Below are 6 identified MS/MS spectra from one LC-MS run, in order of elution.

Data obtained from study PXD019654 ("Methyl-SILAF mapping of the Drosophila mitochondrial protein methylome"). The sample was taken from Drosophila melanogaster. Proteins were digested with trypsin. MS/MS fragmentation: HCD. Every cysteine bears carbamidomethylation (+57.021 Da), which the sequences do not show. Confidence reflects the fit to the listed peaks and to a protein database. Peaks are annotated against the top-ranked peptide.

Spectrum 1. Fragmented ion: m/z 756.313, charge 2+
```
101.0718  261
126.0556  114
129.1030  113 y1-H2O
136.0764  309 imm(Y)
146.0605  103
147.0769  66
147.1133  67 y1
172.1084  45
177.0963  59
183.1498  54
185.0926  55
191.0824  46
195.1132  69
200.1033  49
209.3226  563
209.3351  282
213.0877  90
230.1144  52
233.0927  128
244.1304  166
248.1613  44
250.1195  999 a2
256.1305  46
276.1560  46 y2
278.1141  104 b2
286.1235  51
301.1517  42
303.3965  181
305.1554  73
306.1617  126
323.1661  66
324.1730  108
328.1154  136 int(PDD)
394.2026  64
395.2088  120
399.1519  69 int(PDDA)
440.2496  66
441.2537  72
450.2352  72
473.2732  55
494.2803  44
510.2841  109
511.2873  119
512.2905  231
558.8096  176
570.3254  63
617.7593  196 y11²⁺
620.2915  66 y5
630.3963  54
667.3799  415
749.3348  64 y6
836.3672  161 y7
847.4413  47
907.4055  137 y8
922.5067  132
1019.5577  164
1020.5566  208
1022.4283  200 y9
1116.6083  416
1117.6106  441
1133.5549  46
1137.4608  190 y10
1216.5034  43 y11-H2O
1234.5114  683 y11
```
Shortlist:
* NYPDDASENTEEK - 99%

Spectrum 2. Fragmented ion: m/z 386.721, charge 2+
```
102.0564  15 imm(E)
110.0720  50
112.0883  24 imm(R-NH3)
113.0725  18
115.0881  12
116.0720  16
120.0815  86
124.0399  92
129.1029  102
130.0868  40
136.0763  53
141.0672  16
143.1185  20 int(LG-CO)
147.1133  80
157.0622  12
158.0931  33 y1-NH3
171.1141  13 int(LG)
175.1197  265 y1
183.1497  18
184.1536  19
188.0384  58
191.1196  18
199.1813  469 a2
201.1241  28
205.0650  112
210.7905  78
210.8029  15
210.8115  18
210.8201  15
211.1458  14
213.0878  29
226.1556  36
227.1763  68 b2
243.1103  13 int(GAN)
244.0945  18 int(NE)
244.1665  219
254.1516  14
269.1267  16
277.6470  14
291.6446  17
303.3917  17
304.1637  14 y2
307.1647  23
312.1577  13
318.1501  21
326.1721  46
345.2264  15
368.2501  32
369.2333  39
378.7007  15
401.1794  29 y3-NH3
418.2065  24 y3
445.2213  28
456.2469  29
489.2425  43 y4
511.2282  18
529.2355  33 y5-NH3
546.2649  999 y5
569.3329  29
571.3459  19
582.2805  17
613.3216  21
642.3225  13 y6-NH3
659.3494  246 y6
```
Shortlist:
* LLGANER - 99%

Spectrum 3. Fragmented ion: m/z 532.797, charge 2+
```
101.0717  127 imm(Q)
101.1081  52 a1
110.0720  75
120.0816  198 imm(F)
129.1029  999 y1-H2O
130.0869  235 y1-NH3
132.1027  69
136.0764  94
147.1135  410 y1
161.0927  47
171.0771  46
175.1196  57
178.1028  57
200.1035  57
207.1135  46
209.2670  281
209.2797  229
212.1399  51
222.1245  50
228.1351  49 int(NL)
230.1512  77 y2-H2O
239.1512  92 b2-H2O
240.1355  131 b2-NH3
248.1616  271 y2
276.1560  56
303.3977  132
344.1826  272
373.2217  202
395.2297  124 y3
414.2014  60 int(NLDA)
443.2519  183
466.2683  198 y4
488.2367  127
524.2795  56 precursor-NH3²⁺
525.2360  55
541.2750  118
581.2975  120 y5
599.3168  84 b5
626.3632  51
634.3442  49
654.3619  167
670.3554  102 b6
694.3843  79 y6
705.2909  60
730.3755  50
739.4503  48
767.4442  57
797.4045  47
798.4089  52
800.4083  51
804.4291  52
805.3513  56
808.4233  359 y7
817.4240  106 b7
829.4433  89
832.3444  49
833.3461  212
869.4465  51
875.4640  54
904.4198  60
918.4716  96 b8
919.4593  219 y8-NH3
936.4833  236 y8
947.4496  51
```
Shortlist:
* KQNLDAFTK - 90%

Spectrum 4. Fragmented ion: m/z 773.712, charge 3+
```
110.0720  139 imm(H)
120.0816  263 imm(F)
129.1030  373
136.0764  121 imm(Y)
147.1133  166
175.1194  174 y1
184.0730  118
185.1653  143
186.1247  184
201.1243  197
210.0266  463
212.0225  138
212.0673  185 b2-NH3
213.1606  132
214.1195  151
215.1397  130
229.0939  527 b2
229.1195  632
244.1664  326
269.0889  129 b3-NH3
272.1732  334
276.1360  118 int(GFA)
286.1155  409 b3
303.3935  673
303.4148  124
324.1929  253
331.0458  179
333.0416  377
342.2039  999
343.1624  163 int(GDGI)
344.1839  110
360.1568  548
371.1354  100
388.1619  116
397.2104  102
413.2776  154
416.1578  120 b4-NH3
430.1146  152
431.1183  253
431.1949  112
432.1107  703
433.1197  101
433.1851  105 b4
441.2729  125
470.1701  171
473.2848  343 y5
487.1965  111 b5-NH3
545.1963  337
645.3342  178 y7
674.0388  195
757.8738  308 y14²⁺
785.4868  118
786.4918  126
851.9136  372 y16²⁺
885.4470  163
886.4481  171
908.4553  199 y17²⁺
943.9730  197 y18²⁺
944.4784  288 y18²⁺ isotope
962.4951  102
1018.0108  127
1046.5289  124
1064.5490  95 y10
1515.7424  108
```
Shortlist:
* NNGFAISTPSHEQYKGDGIAGR - 90%

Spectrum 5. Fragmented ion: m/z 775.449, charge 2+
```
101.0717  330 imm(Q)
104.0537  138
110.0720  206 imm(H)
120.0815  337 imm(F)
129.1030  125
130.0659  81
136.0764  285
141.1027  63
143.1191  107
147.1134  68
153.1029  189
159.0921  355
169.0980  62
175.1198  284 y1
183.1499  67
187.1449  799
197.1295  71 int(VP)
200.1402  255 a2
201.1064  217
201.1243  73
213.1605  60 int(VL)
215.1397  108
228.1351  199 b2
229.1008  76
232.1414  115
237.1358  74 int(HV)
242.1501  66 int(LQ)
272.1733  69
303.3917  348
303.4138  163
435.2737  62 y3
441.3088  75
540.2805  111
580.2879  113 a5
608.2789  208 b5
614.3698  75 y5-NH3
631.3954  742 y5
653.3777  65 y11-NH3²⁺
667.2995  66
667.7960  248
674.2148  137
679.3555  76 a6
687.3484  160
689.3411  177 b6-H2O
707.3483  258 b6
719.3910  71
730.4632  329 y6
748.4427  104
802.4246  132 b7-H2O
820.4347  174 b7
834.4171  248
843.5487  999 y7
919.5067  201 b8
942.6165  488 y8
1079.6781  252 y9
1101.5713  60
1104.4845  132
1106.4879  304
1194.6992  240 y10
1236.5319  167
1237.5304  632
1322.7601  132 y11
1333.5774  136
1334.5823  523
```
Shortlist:
* NLQDHVLVPVFLR - 99%

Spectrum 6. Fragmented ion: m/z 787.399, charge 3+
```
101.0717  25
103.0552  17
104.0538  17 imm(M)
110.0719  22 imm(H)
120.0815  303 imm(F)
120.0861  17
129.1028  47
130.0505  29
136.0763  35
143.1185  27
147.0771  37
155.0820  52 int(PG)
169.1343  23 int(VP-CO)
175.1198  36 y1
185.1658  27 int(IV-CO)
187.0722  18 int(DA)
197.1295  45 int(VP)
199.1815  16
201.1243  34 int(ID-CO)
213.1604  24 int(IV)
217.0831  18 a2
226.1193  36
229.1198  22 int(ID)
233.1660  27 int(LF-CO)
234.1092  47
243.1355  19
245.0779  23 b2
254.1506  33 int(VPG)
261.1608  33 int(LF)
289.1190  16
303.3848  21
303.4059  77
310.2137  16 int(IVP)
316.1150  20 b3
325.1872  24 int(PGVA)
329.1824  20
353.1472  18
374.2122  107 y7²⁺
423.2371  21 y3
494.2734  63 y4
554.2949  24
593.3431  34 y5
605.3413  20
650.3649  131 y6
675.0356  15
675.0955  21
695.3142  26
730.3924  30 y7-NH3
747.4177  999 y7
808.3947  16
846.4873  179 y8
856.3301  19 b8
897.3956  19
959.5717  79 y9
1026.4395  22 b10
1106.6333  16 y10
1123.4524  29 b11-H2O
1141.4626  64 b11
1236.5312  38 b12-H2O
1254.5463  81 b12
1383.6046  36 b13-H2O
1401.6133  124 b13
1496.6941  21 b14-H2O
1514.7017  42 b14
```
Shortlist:
* EDAMTNGHGIDLFIVPGVAFTR - 99%